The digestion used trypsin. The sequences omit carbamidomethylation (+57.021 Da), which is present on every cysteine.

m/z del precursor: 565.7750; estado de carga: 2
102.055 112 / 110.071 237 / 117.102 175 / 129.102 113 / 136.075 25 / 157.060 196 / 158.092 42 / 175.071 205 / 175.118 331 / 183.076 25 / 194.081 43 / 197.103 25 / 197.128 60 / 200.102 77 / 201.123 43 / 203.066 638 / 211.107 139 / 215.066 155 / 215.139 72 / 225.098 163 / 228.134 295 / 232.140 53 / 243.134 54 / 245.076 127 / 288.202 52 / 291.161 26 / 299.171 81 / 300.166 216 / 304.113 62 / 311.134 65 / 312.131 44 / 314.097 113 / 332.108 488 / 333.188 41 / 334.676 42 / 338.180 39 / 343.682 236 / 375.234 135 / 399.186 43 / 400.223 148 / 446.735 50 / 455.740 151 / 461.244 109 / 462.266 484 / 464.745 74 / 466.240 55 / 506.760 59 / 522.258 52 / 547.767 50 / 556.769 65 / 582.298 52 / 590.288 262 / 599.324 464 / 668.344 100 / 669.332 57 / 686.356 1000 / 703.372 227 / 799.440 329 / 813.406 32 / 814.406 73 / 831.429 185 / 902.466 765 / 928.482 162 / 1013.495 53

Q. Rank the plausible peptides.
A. SDELSHSSLR (very high, 99%)

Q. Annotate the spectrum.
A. Imm-E at 102.055; Imm-H at 110.071; y1-NH3+ at 158.092; a2+ at 175.071; y1+ at 175.118; SH-CO internal at 197.103; LS internal at 201.123; b2+ at 203.066; EL-CO internal at 215.139; SH internal at 225.098; EL internal at 243.134; DE internal at 245.076; y2+ at 288.202; y5-H2O++ at 291.161; y5++ at 300.166; a3+ at 304.113; SHS internal at 312.131; b3-H2O+ at 314.097; b3+ at 332.108; y6-H2O++ at 334.676; LSH internal at 338.180; y6++ at 343.682; y3+ at 375.234; y7++ at 400.223; y8-H2O++ at 455.740; y4+ at 462.266; y8++ at 464.745; y9++ at 522.258; parent-H2O++ at 556.769; y5-NH3+ at 582.298; y5+ at 599.324; y6-H2O+ at 668.344; y6-NH3+ at 669.332; y6+ at 686.356; y7+ at 799.440; y8+ at 928.482